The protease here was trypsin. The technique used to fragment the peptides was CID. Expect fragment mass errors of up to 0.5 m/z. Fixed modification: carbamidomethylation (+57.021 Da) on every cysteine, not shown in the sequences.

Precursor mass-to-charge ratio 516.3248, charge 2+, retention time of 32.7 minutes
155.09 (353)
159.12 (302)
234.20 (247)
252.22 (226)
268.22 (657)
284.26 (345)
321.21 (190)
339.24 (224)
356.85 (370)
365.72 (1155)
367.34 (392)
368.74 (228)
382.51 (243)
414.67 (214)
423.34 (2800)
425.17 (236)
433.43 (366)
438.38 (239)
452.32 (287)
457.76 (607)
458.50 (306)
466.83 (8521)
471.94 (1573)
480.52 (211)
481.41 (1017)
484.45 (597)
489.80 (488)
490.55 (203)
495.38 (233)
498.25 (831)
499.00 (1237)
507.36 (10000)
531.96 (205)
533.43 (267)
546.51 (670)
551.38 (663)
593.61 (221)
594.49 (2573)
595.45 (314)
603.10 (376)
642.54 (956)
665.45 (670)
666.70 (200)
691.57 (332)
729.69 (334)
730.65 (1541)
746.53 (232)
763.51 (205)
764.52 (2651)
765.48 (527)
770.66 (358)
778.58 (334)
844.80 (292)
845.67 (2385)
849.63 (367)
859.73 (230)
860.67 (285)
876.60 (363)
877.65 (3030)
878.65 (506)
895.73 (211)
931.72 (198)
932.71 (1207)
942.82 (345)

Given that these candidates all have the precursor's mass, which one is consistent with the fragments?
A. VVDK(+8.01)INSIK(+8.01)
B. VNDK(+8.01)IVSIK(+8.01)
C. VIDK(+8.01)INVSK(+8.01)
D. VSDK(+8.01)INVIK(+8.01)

Best fit: D

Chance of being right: 99%
Interpreted peaks: 268.22 -> y2 +IK(+8.01), 367.34 -> y3 +V, 481.41 -> y4 +N, 594.49 -> y5 +I, 730.65 -> y6 +K(+8.01), 365.72 -> y6^2, 845.67 -> y7 +D, 423.34 -> y7^2, 932.71 -> y8 +S, 466.83 -> y8^2, 438.38 -> b4, 551.38 -> b5 +I, 665.45 -> b6 +N, 764.52 -> b7 +V, 877.65 -> b8 +I, 284.26 -> b3-18, 533.43 -> b5-18, 746.53 -> b7-18, 860.67 -> b8-17, 159.12 -> a2, 849.63 -> a8, 507.36 -> parent-18^2, 595.45 -> y5 iso1, 765.48 -> b7 iso1, 878.65 -> b8 iso1